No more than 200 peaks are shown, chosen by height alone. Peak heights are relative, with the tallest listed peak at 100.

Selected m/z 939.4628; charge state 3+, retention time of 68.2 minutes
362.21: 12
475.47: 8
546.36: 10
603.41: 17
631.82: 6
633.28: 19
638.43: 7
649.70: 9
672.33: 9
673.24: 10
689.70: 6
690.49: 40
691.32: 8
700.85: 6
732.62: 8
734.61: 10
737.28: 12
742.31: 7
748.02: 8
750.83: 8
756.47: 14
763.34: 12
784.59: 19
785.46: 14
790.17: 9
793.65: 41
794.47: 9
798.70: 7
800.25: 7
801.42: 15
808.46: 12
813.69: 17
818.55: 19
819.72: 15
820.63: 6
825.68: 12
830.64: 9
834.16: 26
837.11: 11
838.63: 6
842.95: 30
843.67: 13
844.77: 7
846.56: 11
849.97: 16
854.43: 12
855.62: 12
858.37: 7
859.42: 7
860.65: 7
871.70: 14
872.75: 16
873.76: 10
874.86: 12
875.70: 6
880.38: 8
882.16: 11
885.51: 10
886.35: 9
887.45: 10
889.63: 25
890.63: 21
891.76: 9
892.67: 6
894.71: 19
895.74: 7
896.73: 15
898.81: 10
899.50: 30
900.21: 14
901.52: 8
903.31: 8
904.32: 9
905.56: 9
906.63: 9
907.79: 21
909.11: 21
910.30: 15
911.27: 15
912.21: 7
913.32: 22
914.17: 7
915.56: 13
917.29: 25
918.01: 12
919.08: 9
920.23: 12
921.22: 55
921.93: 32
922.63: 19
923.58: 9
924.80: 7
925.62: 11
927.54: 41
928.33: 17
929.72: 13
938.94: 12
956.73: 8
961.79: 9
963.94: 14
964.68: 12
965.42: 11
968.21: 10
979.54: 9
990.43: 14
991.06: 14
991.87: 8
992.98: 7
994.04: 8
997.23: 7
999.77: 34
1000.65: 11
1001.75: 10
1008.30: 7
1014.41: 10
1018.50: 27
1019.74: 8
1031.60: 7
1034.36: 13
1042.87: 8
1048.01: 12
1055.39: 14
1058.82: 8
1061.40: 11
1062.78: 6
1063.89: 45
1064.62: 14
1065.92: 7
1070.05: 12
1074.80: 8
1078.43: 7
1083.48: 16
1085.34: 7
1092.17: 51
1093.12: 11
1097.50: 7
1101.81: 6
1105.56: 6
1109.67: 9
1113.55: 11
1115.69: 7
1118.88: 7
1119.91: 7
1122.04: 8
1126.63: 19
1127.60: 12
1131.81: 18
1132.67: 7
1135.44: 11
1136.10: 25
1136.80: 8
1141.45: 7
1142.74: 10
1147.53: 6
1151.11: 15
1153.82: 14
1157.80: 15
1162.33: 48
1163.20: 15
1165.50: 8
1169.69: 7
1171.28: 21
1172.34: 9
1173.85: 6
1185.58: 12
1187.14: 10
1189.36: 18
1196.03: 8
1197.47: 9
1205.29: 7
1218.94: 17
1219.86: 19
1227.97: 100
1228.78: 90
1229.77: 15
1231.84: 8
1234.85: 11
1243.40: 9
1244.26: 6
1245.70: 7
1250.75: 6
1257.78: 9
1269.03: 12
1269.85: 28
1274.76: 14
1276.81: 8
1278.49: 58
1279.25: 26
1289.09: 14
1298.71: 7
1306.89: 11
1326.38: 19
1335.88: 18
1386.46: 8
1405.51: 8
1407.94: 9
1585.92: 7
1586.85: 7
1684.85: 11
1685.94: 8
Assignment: DTLAM[+15.9949]IASENHVSEAVLEAQGSALTNK picked at isotope +1 (85%); something unlisted (15%)
PTMs: oxidation on M5 | Formula: C117H195N33O45S | Monoisotopic mass: 2814.3706 Da | Source protein: Serine hydroxymethyltransferase (glyA1, D4GXG2) | Precursor neutral mass: 2815.367 Da (M+1 peak) | Order taken from the database: D1-A7, S8-V12, S13-A15, N26-K27
Ions assigned: 362.21 (y(3)), 475.47 (y(4)), 546.36 (y(5)), 690.49 (y(7)), 818.55 (y(8)), 889.63 (y(9)), 1018.50 (y(10)), 1131.81 (y(11)), 1042.87 (y(20)++), 1298.71 (b(12)), 1585.92 (b(15)), 793.65 (b(15)++), 1684.85 (b(16)), 842.95 (b(16)++), 899.50 (b(17)++), 999.77 (b(19)++), 1063.89 (b(20)++), 1092.17 (b(21)++), 1171.28 (b(23)++), 1227.97 (b(24)++), 1278.49 (b(25)++), 1162.33 (b(23)-H2O++), 801.42 (b(8)-H2O or y(8)-NH3), 691.32 (y(7) isotope), 1132.67 (y(11) isotope), 1586.85 (b(15) isotope), 1685.94 (b(16) isotope)

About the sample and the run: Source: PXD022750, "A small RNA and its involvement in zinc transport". The sample under study is from Haloferax volcanii. Protease for the digest: trypsin. Mass spectrometer: LTQ Orbitrap Velos. Fragmentation method: CID. Fragments were measured at unit resolution, so match them within 0.5 m/z.